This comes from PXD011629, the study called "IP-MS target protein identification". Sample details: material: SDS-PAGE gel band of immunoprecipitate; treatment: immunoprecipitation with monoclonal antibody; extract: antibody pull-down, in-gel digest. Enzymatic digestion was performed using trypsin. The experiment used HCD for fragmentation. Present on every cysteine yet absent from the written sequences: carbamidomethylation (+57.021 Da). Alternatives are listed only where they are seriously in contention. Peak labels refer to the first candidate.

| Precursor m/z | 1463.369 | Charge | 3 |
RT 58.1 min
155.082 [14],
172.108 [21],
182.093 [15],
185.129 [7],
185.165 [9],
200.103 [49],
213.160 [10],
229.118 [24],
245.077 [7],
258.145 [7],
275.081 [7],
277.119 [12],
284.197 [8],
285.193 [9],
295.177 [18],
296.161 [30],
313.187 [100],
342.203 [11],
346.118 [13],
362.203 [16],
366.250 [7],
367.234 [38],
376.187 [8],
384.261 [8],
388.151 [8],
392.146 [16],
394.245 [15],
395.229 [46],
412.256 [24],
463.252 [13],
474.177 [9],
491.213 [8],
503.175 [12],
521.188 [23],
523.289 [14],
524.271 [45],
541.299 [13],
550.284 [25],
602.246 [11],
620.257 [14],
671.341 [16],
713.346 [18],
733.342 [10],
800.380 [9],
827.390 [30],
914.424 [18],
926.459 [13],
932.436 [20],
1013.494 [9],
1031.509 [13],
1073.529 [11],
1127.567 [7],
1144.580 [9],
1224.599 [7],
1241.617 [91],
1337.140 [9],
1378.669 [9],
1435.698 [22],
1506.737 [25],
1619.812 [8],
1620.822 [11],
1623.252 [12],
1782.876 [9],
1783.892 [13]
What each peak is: y3 = 362.203; y4 = 463.252; y5 = 550.284; y6 = 713.346; y7 = 827.390; y8 = 926.459; y9 = 1073.529; y11 = 1241.617; y12 = 1378.669; y13 = 1435.698; y14 = 1506.737; y15 = 1619.812; y16 = 1782.876; b2 = 200.103; b3 = 313.187; b4 = 412.256; b5 = 541.299; b8 = 932.436; b9 = 1031.509; b10 = 1144.580; y2-NH3 = 258.145; y11-NH3 = 1224.599; b2-H2O = 182.093; b3-H2O = 295.177; b3-NH3 = 296.161; b4-H2O = 394.245; b4-NH3 = 395.229; b5-H2O = 523.289; b5-NH3 = 524.271; b6-NH3 = 671.341; b7-NH3 = 800.380; b8-H2O = 914.424; b9-H2O = 1013.494; b10-NH3 = 1127.567; a2 = 172.108; a3 = 285.193; a4 = 384.261; int. AL = 185.129; int. LV-CO = 185.165; int. LV = 213.160; int. VE = 229.118; int. ED = 245.077; int. CN = 275.081; int. EF = 277.119; int. ALV = 284.197; int. LVE = 342.203; int. ACN = 346.118; int. VEF = 376.187; int. FED = 392.146; int. FEDV = 491.213; int. EFED = 521.188; y15 M+1 = 1620.822; y16 M+1 = 1783.892
Proposed peptide: QALVEFEDVLGACNAVNYAADNQIYIAGHPAFVNYSTSQK (confidence 0.99)
Mods: only the fixed ones
Molecular formula: C195H291N51O63S
Calculated mass: 4387.0856 Da
Backbone bonds with an ion: 20 of 39
Protein match: Heterogeneous nuclear ribonucleoprotein L (HNRNPL, P14866)
Organism: Homo sapiens
Precursor neutral mass: 4387.085 Da